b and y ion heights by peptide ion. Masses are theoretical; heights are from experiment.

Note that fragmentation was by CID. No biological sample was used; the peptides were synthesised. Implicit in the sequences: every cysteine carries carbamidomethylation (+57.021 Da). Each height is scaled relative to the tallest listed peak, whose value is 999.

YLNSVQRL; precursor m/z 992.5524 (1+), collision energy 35
391.20 (70) = b_3
416.26 (30) = y_3
478.23 (150) = b_4
515.33 (80) = y_4
577.30 (90) = b_5
602.36 (140) = y_5
705.36 (60) = b_6
716.40 (130) = y_6
829.49 (50) = y_7
861.46 (999) = b_7

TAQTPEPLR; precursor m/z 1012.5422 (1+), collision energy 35
385.26 (999) = y_3
402.20 (60) = b_4
499.25 (10) = b_5
514.30 (20) = y_4
611.35 (509) = y_5
628.29 (80) = b_6
712.40 (170) = y_6
838.43 (50) = b_8
840.46 (90) = y_7
911.49 (130) = y_8

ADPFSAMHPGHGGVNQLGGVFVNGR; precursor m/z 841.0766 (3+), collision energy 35
284.12 (49) = b_3
296.66 (24) = y_5 2+
346.18 (49) = y_3
374.71 (24) = y_7 2+
403.22 (49) = y_8 2+
429.18 (73) = b_8 2+
431.19 (49) = b_4
445.25 (98) = y_4
459.76 (49) = y_9 2+
477.71 (49) = b_9 2+
506.22 (49) = b_10 2+
518.22 (49) = b_5
523.79 (24) = y_10 2+
574.75 (73) = b_11 2+
580.81 (73) = y_11 2+
589.26 (122) = b_6
592.32 (268) = y_5
603.26 (73) = b_12 2+
630.35 (73) = y_12 2+
631.77 (171) = b_13 2+
658.86 (122) = y_13 2+
681.31 (122) = b_14 2+
687.37 (73) = y_14 2+
691.39 (146) = y_6
720.30 (244) = b_7
738.33 (171) = b_15 2+
748.41 (341) = y_7
755.90 (292) = y_15 2+
784.41 (171) = y_16 2+
802.36 (414) = b_16 2+
805.43 (999) = y_8
832.93 (439) = y_17 2+
857.36 (146) = b_8
858.90 (317) = b_17 2+
887.41 (195) = b_18 2+
901.46 (244) = y_18 2+
915.92 (146) = b_19 2+
918.52 (244) = y_9
954.41 (98) = b_9
965.45 (219) = b_20 2+
966.98 (195) = y_19 2+
1002.50 (244) = y_20 2+
1011.44 (73) = b_10
1038.99 (122) = b_21 2+
1046.57 (390) = y_10
1088.52 (146) = b_22 2+
1119.55 (122) = y_22 2+
1145.54 (73) = b_23 2+
1148.49 (122) = b_11
1160.62 (122) = y_11
1168.08 (98) = y_23 2+
1174.06 (49) = b_24 2+
1205.52 (49) = b_12
1225.59 (49) = y_24 2+
1259.69 (49) = y_12
1262.54 (24) = b_13
1361.61 (49) = b_14
1373.73 (24) = y_14

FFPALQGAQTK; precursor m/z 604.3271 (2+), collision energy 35
295.14 (50) = b_2
376.22 (10) = y_3
447.26 (10) = y_4
457.26 (999) = y_9 2+
504.28 (60) = y_5
530.79 (10) = y_10 2+
576.32 (90) = b_5
632.34 (50) = y_6
704.38 (40) = b_6
745.42 (40) = y_7
761.40 (10) = b_7
816.46 (20) = y_8
832.44 (20) = b_8
913.51 (260) = y_9
960.49 (20) = b_9
1061.54 (10) = b_10